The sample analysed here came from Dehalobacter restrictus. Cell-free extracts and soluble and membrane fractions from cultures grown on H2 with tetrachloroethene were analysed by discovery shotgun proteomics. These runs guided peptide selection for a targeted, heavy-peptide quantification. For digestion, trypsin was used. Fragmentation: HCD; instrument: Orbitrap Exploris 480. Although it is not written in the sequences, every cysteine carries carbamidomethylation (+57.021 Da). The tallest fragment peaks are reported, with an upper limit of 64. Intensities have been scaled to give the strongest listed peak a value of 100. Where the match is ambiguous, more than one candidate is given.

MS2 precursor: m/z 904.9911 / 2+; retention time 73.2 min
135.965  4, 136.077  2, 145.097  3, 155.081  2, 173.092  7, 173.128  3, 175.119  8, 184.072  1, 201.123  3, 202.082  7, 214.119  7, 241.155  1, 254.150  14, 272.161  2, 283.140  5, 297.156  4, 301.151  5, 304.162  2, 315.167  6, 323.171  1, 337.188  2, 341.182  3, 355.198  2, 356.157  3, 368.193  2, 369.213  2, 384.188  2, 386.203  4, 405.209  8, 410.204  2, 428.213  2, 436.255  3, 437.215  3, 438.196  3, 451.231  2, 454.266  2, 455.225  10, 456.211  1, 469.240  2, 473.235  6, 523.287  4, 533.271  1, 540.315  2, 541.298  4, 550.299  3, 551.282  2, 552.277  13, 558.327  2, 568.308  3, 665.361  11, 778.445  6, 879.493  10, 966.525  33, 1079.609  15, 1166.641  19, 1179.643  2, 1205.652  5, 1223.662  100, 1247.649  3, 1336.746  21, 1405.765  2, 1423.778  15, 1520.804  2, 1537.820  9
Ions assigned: 145.097 -> a2 | 155.081 -> b2-H2O | 173.092 -> b2 | 173.128 -> int TV-CO | 175.119 -> y1 | 184.072 -> int NS-H2O | 201.123 -> int TV | 202.082 -> int NS | 214.119 -> int VN | 254.150 -> b3-H2O | 272.161 -> b3 | 283.140 -> int VNS-H2O | 297.156 -> int TVN-H2O | 301.151 -> int VNS | 304.162 -> y2 | 315.167 -> int TVN | 368.193 -> b4-H2O | 386.203 -> b4 | 405.209 -> y3 | 455.225 -> b5-H2O | 456.211 -> b5-NH3 | 473.235 -> b5 | 552.277 -> y4 | 568.308 -> b6-H2O | 665.361 -> y5 | 778.445 -> y6 | 879.493 -> y7 | 966.525 -> y8 | 1079.609 -> y9 | 1166.641 -> y10 | 1205.652 -> y11-H2O | 1223.662 -> y11 | 1336.746 -> y12 | 1405.765 -> y13-H2O | 1423.778 -> y13 | 1520.804 -> y14-NH3 | 1537.820 -> y14
Proposed peptide: ATVNSIGSLSTLLFTER
Match probability: 99%
Modified residues: none
Molecular formula: C79H133N21O27
Theoretical neutral mass: 1807.9680 Da
Mass error: -0.2 ppm
Matched intensity: 85%
Bonds covered: 15 of 16
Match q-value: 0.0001
Protein's organism: Dehalobacter restrictus
Neutral mass: 1807.968 Da
Residues whose order the peaks leave open: A1-T2